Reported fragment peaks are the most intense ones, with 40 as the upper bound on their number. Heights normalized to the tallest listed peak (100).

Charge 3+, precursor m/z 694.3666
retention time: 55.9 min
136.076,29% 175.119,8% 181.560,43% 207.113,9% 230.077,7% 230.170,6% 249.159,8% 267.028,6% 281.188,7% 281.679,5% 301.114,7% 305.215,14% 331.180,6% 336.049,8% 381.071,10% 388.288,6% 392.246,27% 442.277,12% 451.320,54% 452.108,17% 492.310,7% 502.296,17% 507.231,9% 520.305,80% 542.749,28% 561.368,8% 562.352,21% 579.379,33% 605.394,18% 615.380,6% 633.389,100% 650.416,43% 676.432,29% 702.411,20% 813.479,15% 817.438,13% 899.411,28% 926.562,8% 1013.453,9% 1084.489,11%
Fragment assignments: y1 at 451.32, y2 at 579.38, y3 at 650.42, y4 at 813.48, y5 at 926.56, b1 at 392.25, b2 at 520.31, b3 at 633.39, b5 at 899.41, b6 at 1013.45, b7 at 1084.49, y2-H2O at 561.37, y2-NH3 at 562.35, y2-NH3++ at 281.68, b2-H2O at 502.30, b3-H2O at 615.38, a2 at 492.31, a3 at 605.39, internal-DN at 230.08, internal-C[+47.9847]D at 267.03, internal-DNA at 301.11, internal-C[+47.9847]DN at 381.07, internal-C[+47.9847]DNA at 452.11, immonium Y at 136.08, whole tag at 305.22
Match: [+304.2071]-SQIC[+47.9847]DNAALYAQK[+304.2071] (confidence 90%)
Modified residues: a TMTpro tag on the N-terminus, trioxidation on C4 and a TMTpro tag on K13; Formula: C76[13C]14H147N19[15N]4O30S; Calculated monoisotopic mass: 2080.0756 Da; Error: +1.1 ppm; Matched intensity: 73%; Bonds covered: 11 of 12; Protein: Exportin-2 (CSE1L, P55060); Residues: 269-281; Observed mass: 2080.078 Da; Residues the ladder does not order: C4-D5

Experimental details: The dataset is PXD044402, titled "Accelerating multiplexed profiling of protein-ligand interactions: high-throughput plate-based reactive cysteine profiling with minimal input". The sample originates from Homo sapiens. Sample details: strain: HEK293T; material: cell lysate; extract: DBIA-labelled cysteine peptides, streptavidin enrichment. Protein digestion was performed with trypsin. Instrument used: Orbitrap Eclipse. Fragmentation used: HCD.